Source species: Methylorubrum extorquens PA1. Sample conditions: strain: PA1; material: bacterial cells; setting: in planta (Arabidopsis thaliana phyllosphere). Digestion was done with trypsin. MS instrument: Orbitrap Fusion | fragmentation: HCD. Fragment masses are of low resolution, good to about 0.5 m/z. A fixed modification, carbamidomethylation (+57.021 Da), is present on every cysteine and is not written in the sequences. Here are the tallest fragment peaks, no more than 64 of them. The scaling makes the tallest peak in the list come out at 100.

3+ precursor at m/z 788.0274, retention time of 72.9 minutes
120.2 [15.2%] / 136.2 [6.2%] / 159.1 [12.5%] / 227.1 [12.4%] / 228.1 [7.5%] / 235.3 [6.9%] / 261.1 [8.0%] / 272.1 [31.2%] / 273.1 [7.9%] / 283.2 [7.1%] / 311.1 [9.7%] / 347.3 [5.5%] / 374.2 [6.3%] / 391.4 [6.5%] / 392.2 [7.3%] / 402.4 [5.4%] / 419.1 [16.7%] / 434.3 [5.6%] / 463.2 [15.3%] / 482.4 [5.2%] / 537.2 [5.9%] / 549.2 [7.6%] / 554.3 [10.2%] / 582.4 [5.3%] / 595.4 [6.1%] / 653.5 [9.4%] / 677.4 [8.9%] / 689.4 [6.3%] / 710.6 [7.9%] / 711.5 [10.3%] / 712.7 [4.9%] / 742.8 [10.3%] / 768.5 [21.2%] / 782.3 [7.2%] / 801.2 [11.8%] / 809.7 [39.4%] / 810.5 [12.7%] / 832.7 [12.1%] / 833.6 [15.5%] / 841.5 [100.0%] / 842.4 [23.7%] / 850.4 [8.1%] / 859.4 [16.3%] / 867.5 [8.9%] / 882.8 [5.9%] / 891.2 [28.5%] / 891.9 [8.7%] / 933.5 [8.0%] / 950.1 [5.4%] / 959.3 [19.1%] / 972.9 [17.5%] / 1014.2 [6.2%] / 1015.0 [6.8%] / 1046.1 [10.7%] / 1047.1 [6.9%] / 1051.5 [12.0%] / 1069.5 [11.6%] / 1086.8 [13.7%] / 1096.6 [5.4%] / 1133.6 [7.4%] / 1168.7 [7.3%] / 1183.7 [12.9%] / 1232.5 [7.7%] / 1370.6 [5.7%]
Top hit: TGLFYVPTNHVCM(ox)DYEPFR
Chance of being right: 0.99
Mods: oxidation on M13
Molecular formula: C107H152N26O31S2
Mass error: +1.9 ppm
Share of listed intensity explained: 31%
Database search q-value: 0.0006
Observed mass: 2361.060 Da
Order not shown by the fragments: T1-G2, F4-Y5, P7-T8, N9-H10, V11-R19
Explained peaks:
- y(9), 1232.5
- y(11)^2, 742.8
- y(13)^2, 841.5
- y(14)^2, 891.2
- y(16)^2, 1046.1
- b(2), 159.1
- b(3), 272.1
- a(5), 554.3
- y(3) or b(4), 419.1
- immonium F, 120.2